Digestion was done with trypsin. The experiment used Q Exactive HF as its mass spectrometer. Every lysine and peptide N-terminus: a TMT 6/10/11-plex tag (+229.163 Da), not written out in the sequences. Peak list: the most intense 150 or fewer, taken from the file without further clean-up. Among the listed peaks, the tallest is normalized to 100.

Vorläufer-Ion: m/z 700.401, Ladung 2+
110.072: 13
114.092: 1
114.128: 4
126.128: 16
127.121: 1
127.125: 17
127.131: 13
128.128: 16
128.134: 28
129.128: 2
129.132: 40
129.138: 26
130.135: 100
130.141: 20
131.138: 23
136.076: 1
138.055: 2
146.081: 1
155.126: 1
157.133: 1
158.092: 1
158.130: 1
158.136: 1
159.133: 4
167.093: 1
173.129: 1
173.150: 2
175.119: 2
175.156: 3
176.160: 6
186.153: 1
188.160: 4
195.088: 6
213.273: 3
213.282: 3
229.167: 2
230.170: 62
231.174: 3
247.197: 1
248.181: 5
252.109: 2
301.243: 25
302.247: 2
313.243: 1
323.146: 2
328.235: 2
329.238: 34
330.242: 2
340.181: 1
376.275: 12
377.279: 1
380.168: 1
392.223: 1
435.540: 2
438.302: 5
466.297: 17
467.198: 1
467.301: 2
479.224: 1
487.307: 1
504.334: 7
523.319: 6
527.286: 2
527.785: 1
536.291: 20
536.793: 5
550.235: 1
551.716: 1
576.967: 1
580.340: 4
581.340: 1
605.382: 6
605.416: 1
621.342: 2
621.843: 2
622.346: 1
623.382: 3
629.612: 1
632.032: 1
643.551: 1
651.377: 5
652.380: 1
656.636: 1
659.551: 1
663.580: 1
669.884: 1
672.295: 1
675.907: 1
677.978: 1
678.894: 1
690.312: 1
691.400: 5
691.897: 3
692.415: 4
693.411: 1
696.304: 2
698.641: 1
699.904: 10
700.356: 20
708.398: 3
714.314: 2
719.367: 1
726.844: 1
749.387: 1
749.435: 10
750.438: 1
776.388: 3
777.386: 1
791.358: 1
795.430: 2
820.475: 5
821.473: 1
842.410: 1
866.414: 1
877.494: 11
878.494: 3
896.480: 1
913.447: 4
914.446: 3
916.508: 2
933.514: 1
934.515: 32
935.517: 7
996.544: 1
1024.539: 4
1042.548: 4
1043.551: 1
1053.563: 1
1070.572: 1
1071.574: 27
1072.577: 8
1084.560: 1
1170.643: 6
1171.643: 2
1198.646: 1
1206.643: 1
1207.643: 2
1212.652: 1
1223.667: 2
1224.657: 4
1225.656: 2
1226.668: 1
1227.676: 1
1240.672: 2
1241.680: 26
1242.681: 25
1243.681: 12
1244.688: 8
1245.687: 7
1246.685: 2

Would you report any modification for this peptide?
No, nothing to report.

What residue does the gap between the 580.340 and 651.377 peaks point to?
That is a gap of 71.037, so it matches alanine (A) (residue mass 71.037).

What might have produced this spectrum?
VHGGAGSTQK (99%)

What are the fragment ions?
110.07 = H immonium | 126.13 = tag reporter | 127.12 = tag reporter | 127.13 = tag reporter | 127.13 = tag reporter | 128.13 = tag reporter | 128.13 = tag reporter | 129.13 = tag reporter | 129.13 = tag reporter | 129.14 = tag reporter | 130.14 = tag reporter | 130.14 = tag reporter | 131.14 = tag reporter | 167.09 = int. HG-CO | 195.09 = int. HG | 230.17 = whole tag | 231.17 = whole tag iso1 | 252.11 = int. HGG | 301.24 = a1 | 302.25 = a1 iso1 | 323.15 = int. HGGA | 329.24 = b1 | 330.24 = b1 iso1 | 376.28 = y1 | 377.28 = y1 iso1 | 438.30 = a2 | 466.30 = b2 | 467.30 = b2 iso1 | 487.31 = y2-NH3 | 504.33 = y2 | 523.32 = b3 | 527.29 = y9-H2O(2+) | 527.79 = y9-H2O(2+) iso1 | 536.29 = y9(2+) | 536.79 = y9(2+) iso1 | 580.34 = b4 | 581.34 = b4 iso1 | 605.38 = y3 | 623.38 = a5 | 651.38 = b5 | 652.38 = b5 iso1 | 691.40 = prec-H2O(2+) | 691.90 = prec-H2O(2+) iso1 | 692.42 = y4 | 693.41 = y4 iso1 | 708.40 = b6 | 749.44 = y5 | 750.44 = y5 iso1 | 795.43 = b7 | 820.48 = y6 | 821.47 = y6 iso1 | 877.49 = y7 | 878.49 = y7 iso1 | 896.48 = b8 | 916.51 = y8-H2O | 934.52 = y8 | 935.52 = y8 iso1 | 996.54 = a9 | 1024.54 = b9 | 1053.56 = y9-H2O | 1071.57 = y9 | 1072.58 = y9 iso1

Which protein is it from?
PDZ and LIM domain protein 3 (PDLIM3, A0A3Q2I6V4), residues 231 to 240.

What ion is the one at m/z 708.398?
m/z 708.398, ion b6, the first 6 residues (VHGGAG), charge 1+.